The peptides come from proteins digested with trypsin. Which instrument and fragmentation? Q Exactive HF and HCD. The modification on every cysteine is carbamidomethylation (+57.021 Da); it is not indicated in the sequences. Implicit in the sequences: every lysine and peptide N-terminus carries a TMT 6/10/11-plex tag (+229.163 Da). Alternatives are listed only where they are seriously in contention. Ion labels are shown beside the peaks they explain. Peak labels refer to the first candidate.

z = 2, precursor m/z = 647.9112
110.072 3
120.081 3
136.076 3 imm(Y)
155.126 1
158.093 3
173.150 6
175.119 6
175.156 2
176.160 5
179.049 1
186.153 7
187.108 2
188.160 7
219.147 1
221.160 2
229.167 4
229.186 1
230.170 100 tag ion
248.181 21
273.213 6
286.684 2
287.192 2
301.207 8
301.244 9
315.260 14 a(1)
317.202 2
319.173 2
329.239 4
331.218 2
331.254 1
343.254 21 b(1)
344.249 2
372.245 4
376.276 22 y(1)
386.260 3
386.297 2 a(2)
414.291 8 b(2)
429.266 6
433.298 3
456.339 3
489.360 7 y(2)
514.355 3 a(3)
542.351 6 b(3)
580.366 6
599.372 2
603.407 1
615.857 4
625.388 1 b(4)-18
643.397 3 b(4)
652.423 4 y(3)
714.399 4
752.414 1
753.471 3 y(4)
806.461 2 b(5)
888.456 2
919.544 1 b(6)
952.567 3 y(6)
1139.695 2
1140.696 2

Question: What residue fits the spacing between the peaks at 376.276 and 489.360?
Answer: Observed difference: 113.084. Matching residue: leucine or isoleucine (L/I). Residue mass: 113.084.

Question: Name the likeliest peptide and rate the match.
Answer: LAQTYLK [99%]
Likely interfering peptide: AAGLGDFGK, charge 2, m/z 647.38; its peaks: 372.245 b(2) | 429.266 b(3) | 433.298 y(2) | 580.366 y(3) | 599.372 b(5) | 714.399 b(6) | 752.414 y(5)